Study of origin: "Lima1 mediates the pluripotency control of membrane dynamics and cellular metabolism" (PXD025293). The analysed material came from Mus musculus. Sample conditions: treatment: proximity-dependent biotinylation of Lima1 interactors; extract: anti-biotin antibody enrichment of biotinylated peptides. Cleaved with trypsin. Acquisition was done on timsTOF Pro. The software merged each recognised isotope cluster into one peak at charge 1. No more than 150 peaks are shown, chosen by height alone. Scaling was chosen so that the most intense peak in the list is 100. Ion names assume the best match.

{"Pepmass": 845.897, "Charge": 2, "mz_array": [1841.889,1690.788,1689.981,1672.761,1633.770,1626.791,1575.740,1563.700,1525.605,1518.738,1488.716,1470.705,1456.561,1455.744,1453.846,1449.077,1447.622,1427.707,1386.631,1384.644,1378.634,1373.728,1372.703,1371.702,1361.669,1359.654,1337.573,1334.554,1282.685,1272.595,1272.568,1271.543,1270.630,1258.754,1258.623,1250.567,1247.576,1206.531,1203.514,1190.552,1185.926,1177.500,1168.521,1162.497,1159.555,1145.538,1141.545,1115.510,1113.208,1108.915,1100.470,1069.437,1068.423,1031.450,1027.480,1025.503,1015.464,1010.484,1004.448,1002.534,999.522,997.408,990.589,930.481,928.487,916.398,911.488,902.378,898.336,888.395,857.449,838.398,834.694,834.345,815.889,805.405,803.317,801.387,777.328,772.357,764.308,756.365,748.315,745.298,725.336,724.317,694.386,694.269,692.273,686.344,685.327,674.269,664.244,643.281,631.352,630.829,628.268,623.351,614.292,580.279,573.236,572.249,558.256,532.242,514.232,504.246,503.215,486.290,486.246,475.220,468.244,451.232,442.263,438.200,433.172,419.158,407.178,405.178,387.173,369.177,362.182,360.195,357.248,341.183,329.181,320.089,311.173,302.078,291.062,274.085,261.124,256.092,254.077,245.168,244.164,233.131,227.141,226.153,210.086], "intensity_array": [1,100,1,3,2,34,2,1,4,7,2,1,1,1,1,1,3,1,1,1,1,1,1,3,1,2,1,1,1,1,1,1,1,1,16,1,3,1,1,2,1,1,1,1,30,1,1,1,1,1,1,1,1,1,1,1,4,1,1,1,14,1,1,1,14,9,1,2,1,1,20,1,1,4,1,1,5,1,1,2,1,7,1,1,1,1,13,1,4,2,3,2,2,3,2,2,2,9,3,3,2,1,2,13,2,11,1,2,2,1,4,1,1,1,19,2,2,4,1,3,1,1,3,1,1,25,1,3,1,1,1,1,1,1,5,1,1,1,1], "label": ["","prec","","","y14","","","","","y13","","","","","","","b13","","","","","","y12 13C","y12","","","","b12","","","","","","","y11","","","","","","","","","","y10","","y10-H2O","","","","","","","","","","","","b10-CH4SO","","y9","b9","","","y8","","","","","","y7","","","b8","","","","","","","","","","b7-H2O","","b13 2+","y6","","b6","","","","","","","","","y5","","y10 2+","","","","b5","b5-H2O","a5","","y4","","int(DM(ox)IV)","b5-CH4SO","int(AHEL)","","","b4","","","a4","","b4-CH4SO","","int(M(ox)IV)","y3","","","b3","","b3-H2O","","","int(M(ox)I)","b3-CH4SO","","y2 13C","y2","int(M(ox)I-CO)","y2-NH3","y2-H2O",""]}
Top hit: GDM(ox)IVC(cam)AAYAHELPK
Conf.: 99%
Formula: C73H115N19O23S2
Backbone bonds with an ion: 13 of 14
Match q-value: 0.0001
Protein's organism: Mus musculus
Cleavage: one end was not made by the enzyme
Order not shown by the fragments: P14-K15